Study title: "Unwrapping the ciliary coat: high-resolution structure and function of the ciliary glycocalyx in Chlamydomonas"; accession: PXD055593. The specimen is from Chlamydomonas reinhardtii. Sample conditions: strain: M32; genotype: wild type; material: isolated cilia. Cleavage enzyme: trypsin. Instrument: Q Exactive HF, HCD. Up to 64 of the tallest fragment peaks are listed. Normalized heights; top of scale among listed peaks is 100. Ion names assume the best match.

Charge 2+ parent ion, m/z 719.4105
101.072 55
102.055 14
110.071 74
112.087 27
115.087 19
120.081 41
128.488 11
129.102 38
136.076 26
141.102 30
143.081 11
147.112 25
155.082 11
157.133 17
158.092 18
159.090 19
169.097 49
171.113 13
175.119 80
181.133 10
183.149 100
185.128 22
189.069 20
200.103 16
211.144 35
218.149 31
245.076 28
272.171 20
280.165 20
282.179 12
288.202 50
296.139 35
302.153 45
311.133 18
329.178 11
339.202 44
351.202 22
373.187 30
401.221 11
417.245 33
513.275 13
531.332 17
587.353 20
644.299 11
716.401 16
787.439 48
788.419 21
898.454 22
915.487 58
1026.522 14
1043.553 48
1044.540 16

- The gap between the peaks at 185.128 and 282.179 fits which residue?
  The observed gap, 97.051, agrees with the residue mass of proline (P), 97.053.

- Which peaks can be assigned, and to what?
  y1 +R = 175.119 | y2 +I = 288.202 | y3 +E = 417.245 | y5 +AV = 587.353 | y6 +E = 716.401 | y7 +A = 787.439 | y8 +Q = 915.487 | y9 +Q = 1043.553 | b2 +LA = 185.128 | b3 +P = 282.179 | y1-17 = 158.092 | y8-17 = 898.454 | y9-17 = 1026.522 | y9-18(2+) = 513.275 | a2 = 157.133 | int PLQ = 339.202 | immonium Q = 101.072 | immonium E = 102.055 | immonium R-17 = 112.087

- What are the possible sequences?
  LAPLQQAEAVEIR
Confidence: 0.99
Alternative assignments: -